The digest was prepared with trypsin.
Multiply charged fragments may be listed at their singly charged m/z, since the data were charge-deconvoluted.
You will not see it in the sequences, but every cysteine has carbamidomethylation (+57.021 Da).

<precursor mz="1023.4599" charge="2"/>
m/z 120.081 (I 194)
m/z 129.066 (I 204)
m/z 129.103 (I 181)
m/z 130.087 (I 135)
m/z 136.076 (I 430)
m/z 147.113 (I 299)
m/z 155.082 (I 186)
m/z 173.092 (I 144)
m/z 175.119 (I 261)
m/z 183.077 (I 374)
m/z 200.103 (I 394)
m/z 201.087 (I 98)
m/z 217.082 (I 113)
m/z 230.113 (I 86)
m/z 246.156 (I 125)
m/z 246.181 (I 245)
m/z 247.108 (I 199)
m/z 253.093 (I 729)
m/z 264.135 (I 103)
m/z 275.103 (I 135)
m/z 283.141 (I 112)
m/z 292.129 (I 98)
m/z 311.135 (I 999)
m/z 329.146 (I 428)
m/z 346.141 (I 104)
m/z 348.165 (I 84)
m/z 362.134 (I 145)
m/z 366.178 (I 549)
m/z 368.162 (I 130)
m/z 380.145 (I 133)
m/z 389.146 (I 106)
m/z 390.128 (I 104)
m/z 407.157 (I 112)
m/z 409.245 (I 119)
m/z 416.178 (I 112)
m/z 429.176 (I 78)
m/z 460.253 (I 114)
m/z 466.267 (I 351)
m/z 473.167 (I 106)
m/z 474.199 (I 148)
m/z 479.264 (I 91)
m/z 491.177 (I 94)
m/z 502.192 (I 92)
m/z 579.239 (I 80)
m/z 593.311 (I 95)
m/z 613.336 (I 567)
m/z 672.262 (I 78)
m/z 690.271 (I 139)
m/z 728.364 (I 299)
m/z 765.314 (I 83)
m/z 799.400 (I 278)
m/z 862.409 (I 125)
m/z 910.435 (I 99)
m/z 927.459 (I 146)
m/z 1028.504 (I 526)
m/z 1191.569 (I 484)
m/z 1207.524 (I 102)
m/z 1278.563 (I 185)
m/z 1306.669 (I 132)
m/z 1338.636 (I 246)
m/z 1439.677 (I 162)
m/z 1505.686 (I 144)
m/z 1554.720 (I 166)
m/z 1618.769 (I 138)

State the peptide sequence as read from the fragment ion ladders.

The uncharged mass of the precursor at m/z 1023.4599 (2+) is 2044.905 Da.

From the C-terminus, the y series, with water plus one proton (19.018) as its origin:
y1 147.113: +128.095 = K
y2 246.181: +99.068 = V
y3 409.245: +163.064 = Y
y4 466.267: +57.022 = G
y5 613.336: +147.069 = F
y6 728.364: +115.028 = D
y7 799.400: +71.036 = A
y8 927.459: +128.059 = Q
y9 1028.504: +101.045 = T
y10 1191.569: +163.065 = Y
y11 1338.636: +147.067 = F
y12 1439.677: +101.041 = T
y13 1554.720: +115.043 = D
Last y ion to MH+: 491.19 = a stretch of undetermined residues

b series, reading in from the N-terminus, initial value a proton (1.007):
b2 201.087: +200.080 = a gap that may be A + E (this step gives no order)
b3 329.146: +128.059 = Q

Across the two ladders, b 329.146 to the complement of y 1554.720: 163.05 = Y

Partial sequence: [200.080 Da]QYDTFYTQADFGYVK.

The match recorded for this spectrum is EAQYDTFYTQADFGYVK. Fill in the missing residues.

EA weighs 200.080, for the gap of 200.080.
Its calculated mass is 2044.905 Da, and the precursor gives 2044.905.

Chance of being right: 0.99
Peak assignments:
147.113	y1 +K
246.181	y2 +V
409.245	y3 +Y
466.267	y4 +G
613.336	y5 +F
728.364	y6 +D
799.400	y7 +A
927.459	y8 +Q
1028.504	y9 +T
1191.569	y10 +Y
1338.636	y11 +F
1439.677	y12 +T
1554.720	y13 +D
201.087	b2 +EA
329.146	b3 +Q
129.103	y1-18
130.087	y1-17
910.435	y8-17
183.077	b2-18
311.135	b3-18
474.199	b4-18
690.271	b6-18
173.092	a2
200.103	int AQ
217.082	int DT
230.113	int TQ
264.135	int QY-28
292.129	int QY
362.134	int YDT-18
368.162	int FGY
380.145	int YDT
407.157	int QYD
416.178	int TQAD
120.081	immonium F
136.076	immonium Y